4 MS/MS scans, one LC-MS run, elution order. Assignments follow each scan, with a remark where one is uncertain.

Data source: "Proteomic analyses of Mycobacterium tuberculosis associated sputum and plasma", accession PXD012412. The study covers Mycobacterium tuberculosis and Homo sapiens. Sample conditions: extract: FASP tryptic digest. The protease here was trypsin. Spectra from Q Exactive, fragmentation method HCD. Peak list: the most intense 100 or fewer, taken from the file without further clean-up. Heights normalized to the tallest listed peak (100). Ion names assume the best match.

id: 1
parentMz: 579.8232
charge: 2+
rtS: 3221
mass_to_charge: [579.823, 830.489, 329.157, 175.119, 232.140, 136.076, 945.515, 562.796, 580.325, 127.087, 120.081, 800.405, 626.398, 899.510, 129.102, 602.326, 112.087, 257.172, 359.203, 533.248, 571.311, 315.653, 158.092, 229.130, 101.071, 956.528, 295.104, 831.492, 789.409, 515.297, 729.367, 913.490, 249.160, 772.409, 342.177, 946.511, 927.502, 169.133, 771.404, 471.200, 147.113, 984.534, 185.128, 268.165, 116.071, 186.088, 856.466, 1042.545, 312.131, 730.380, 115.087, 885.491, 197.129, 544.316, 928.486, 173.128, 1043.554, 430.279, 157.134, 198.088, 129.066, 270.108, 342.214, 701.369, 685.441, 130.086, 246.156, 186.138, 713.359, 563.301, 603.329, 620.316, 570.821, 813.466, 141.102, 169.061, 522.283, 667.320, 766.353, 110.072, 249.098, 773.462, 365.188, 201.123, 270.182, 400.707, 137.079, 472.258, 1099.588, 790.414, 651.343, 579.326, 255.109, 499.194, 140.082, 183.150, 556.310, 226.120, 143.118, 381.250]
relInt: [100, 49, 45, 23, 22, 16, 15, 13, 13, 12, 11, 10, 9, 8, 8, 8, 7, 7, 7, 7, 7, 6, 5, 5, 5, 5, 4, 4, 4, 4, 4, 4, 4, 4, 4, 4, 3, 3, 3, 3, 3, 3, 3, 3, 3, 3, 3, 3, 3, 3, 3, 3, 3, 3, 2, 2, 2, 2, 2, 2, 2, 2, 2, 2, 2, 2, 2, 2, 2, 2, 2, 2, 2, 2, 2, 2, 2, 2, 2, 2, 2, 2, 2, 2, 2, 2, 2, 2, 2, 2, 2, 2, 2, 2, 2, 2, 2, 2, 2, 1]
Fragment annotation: 175.119 is y1, 626.398 is y6, 773.462 is y7, 533.248 is b4, 315.653 is b5++, 800.405 is b7, 400.707 is b7++, 984.534 is b9, 158.092 is y1-NH3, 342.214 is y3-NH3, 255.109 is b2-NH3, 772.409 is a7, 956.528 is a9, 570.821 is prec-H2O++, 571.311 is prec-NH3++, 579.823 is prec++, 112.087 is immonium R-NH3, 120.081 is immonium F, 580.325 is prec++ M+1
Suggested sequence: RDNFPGLALR
How sure: unlikely, 25%
Other candidates: QGMK(+57.02)VQALAR, unlikely, 15%; (+57.02)-QGMKVQALAR, unlikely, 10%; none of these, possible, 50%

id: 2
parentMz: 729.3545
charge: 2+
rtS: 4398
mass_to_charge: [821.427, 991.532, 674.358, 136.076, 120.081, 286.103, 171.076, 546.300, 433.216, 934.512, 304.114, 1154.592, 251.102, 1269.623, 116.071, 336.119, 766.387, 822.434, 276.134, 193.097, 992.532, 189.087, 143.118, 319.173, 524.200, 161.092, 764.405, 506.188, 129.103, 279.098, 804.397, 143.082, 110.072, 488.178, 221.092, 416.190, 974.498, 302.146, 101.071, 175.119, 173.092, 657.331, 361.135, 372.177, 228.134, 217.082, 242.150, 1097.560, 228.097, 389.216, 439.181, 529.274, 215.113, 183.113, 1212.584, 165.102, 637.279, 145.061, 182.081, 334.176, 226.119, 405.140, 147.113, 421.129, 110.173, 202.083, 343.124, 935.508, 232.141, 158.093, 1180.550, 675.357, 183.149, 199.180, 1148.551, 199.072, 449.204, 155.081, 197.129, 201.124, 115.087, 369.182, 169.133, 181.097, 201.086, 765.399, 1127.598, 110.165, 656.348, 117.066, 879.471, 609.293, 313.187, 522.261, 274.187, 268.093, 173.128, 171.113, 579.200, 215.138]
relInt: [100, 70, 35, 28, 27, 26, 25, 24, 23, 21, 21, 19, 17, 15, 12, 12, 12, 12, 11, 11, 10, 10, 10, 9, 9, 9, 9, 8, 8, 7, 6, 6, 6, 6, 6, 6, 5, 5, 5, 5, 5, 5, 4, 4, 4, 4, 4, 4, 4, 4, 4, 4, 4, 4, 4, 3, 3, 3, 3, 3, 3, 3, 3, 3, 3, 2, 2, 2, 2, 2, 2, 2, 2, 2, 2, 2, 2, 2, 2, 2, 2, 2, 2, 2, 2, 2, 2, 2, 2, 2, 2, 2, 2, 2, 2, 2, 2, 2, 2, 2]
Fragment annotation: none made
Suggested sequence: unassigned

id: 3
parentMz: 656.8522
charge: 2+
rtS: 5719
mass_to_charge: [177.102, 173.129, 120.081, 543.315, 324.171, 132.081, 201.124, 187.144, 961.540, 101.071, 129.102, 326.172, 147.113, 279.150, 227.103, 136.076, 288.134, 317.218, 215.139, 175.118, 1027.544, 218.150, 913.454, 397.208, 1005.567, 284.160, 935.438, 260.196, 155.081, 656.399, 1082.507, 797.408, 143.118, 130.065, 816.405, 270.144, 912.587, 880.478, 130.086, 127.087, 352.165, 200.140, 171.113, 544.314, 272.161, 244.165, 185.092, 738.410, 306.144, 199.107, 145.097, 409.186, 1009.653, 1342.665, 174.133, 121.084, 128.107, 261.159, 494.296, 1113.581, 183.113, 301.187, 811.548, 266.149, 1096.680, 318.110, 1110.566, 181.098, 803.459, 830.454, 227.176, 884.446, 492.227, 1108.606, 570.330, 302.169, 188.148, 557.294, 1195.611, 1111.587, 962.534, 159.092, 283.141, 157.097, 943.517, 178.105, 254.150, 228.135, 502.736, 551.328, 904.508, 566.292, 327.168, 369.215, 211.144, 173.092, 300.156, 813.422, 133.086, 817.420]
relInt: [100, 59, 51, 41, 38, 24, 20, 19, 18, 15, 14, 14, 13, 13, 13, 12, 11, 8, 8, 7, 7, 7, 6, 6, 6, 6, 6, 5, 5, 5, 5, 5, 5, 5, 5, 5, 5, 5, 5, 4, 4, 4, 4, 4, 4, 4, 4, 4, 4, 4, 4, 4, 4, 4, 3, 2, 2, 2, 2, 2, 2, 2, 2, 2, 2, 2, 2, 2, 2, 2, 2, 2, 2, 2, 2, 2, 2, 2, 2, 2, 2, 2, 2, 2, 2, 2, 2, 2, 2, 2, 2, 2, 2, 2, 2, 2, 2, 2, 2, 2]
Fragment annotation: 147.113 is y1, 218.150 is y2, 317.218 is y3, 543.315 is y5, 272.161 is y5++, 803.459 is y7, 904.508 is y8, 961.540 is y9, 1108.606 is y10, 352.165 is b2, 409.186 is b3, 129.102 is y1-H2O, 130.086 is y1-NH3, 200.140 is y2-H2O, 201.124 is y2-NH3, 943.517 is y9-H2O, 492.227 is b4-H2O, 177.102 is a1, 324.171 is a2, 143.118 is int(VA-CO), 171.113 is int(VA), 199.107 is int(PE-CO), 211.144 is int(LP), 227.103 is int(PE), 261.159 is int(FL), 288.134 is int(FGT-H2O), 300.156 is int(EVA), 306.144 is int(FGT), 326.172 is int(PEV), 397.208 is int(PEVA), 120.081 is immonium F, 121.084 is immonium F M+1, 178.105 is a1 M+1, 544.314 is y5 M+1
Suggested sequence: (+57.02)-FFGTFLPEVAK
How sure: probable, 85%
Other candidates: none of these, unlikely, 15%
Monoisotopic mass: 1311.6863 Da
Matched intensity: 55%
Source protein: Bactericidal permeability-increasing protein (BPI, P17213)

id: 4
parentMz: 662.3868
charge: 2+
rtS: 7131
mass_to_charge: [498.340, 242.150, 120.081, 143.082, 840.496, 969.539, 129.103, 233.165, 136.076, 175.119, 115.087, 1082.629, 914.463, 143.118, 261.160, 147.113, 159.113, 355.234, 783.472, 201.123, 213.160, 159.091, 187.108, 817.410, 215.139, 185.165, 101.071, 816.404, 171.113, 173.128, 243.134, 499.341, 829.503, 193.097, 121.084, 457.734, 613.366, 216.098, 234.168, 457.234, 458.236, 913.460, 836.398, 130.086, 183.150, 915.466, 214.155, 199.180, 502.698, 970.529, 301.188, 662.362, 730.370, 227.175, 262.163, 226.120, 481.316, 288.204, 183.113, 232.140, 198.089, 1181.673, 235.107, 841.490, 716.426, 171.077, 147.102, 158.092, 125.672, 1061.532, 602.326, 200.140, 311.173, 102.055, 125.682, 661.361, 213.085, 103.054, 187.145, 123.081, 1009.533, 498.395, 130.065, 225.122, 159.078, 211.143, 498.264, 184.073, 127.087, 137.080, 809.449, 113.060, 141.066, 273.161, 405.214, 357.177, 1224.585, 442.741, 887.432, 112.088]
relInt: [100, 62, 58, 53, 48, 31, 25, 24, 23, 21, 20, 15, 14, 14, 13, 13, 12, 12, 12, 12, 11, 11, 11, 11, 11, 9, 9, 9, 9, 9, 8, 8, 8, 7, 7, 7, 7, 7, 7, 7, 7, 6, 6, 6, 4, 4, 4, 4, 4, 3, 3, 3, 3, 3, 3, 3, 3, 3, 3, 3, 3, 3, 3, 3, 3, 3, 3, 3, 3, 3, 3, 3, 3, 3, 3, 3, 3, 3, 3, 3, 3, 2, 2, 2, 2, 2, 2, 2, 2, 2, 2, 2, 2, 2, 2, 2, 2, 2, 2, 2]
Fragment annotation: 175.119 is y1, 288.204 is y2, 498.340 is y4, 613.366 is y5, 783.472 is y7, 840.496 is y8, 969.539 is y9, 1082.629 is y10, 143.082 is b1, 242.150 is b2, 355.234 is b3, 158.092 is y1-NH3, 481.316 is y4-NH3, 115.087 is a1, 214.155 is a2, 143.118 is int(GI-CO), 171.113 is int(GI), 183.150 is int(PI-CO), 185.165 is int(VL-CO), 199.180 is int(IL-CO), 211.143 is int(PI), 213.085 is int(DP), 213.160 is int(VL), 215.139 is int(LE-CO), 225.122 is int(LE-H2O), 227.175 is int(IL), 243.134 is int(LE), 357.177 is int(LEGG), 102.055 is immonium E, 112.088 is immonium R-NH3, 499.341 is y4 M+1
Suggested sequence: (+43.01)-VVLEGGIDPILR
How sure: probable, 85%
Other candidates: none of these, unlikely, 15%
Monoisotopic mass: 1322.7558 Da
Matched intensity: 52%
Source protein: Myeloperoxidase (MPO, P05164)